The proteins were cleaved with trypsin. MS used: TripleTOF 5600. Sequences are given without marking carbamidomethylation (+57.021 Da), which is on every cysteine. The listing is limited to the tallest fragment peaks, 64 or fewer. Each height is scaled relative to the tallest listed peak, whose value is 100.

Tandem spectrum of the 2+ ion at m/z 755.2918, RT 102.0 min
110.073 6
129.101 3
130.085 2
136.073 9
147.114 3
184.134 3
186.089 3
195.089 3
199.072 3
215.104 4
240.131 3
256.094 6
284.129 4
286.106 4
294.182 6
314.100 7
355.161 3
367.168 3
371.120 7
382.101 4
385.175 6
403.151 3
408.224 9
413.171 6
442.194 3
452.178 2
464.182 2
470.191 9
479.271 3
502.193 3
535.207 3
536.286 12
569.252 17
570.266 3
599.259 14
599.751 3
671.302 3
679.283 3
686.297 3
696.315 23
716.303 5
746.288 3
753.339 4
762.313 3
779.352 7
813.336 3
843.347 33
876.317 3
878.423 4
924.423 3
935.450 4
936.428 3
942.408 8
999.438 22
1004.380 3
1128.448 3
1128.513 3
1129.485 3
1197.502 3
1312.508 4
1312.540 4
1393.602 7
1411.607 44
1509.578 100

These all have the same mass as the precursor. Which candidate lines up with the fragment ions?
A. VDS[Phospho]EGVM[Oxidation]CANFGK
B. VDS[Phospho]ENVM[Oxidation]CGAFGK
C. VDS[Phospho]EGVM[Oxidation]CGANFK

C = VDS[Phospho]EGVM[Oxidation]CGANFK. The counts of b and y ions that match are 8 for A, 5 for B and 11 for C.

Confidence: 99%
Annotated peaks: 129.101 [y1-18], 130.085 [y1-17], 147.114 [y1], 186.089 [int(AN)], 215.104 [b2], 284.129 [b3-98], 294.182 [y2], 382.101 [b3], 408.224 [y3], 413.171 [b4-98], 470.191 [b5-98], 479.271 [y4], 536.286 [y5], 569.252 [b6-98], 599.259 [y11-98^2], 679.283 [y6-17], 696.315 [y6], 716.303 [b7-98], 746.288 [precursor-18^2], 779.352 [y7-64], 843.347 [y7], 876.317 [b8-98], 878.423 [y8-64], 942.408 [y8], 999.438 [y9], 1004.380 [b10-98], 1197.502 [y11-98], 1312.540 [y12-98], 1509.578 [precursor]